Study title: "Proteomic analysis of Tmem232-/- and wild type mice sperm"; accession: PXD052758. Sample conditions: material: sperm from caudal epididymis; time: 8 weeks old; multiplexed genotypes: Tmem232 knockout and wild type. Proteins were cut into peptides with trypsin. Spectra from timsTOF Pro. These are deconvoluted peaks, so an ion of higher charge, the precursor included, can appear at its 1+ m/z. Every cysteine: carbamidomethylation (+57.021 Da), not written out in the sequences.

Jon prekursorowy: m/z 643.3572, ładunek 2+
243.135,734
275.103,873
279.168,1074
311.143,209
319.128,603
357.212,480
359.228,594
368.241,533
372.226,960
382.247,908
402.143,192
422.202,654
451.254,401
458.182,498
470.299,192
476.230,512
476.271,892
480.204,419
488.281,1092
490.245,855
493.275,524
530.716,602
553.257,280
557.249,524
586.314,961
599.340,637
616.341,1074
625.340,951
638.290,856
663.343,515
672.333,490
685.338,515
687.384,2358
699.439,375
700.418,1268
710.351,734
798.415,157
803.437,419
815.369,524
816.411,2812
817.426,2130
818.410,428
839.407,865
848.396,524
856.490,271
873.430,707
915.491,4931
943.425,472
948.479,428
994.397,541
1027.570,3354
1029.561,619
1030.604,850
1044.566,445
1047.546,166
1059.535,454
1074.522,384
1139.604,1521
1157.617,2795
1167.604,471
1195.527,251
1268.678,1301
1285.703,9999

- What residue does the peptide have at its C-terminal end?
  R, arginine.

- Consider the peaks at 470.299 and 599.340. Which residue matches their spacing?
  For a gap of 129.041, the match is glutamate (E), with residue mass 129.043.

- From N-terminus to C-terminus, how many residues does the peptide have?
  Length: 11 residues.

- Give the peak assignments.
  488.28	y4
616.34	y5
687.38	y6
816.41	y7
915.49	y8
1157.62	y10
470.30	b4
599.34	b5
798.42	y7-H2O
1139.60	y10-H2O
1285.70	precursor

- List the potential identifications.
  KELVEAQELAR
Estimated confidence: very high

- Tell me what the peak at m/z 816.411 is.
  m/z 816.411 is y7: the last 7 residues (EAQELAR), charge 1+.

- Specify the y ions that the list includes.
  y4, y5, y6, y7, y8 and y10.